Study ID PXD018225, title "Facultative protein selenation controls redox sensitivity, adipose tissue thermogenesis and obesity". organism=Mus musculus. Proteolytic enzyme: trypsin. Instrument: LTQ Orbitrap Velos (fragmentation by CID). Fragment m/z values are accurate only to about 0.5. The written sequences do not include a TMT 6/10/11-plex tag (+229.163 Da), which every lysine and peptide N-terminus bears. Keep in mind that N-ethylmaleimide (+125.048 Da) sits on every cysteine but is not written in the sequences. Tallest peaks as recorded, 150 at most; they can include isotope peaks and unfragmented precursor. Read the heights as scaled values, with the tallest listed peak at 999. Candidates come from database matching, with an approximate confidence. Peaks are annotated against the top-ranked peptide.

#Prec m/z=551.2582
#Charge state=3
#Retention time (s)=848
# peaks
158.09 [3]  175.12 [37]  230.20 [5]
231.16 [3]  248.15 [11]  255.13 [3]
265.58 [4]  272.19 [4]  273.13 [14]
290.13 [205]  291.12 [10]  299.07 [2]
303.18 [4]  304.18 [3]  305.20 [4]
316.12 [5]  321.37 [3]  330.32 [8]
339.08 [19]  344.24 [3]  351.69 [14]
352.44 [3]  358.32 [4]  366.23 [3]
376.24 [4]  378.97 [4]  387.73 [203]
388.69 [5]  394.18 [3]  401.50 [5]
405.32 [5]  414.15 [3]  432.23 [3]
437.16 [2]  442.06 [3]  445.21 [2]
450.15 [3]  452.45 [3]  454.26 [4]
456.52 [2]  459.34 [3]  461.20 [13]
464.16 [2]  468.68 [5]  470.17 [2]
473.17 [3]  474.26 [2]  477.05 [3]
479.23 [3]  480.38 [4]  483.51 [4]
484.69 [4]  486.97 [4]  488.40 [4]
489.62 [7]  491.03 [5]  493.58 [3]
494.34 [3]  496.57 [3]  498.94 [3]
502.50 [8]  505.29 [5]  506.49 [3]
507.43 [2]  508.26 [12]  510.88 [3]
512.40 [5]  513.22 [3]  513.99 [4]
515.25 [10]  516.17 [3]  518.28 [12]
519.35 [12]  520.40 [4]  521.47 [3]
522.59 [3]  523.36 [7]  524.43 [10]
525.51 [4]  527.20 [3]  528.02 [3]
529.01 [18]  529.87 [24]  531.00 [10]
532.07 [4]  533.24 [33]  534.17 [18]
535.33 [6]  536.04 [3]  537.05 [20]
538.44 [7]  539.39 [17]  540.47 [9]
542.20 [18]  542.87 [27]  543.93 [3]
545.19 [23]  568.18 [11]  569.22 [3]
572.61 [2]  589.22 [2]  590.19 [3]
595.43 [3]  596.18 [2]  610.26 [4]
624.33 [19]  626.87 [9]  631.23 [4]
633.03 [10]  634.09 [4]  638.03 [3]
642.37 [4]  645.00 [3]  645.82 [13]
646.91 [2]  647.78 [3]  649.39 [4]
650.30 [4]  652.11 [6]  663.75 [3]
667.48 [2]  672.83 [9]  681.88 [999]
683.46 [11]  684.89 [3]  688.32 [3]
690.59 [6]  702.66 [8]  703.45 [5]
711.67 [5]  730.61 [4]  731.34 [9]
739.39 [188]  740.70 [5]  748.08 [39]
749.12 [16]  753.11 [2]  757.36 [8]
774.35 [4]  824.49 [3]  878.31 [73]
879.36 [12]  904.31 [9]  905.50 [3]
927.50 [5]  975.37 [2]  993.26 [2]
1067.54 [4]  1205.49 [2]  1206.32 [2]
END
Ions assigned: 175.12 [y1+ +R] | 290.13 [y2+ +D] | 878.31 [y6+] | 387.73 [b5++] | 542.87 [b7++ +FY] | 681.88 [b9++ +YD] | 739.39 [b10++ +D] | 545.19 [prec-H2O+++] | 879.36 [y6+ isotope]
ID: GSREDFYYDDR
Match confidence: 99%
Elemental formula: C69[13C]4H103N18[15N]O25 | Calculated monoisotopic mass: 1650.7477 Da | Bonds covered: 4 of 10 | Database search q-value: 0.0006 | Taxon: Mus musculus | Observed mass: 1650.753 Da | Stretches of unproven order: G1-D5, F6-Y7, Y8-D9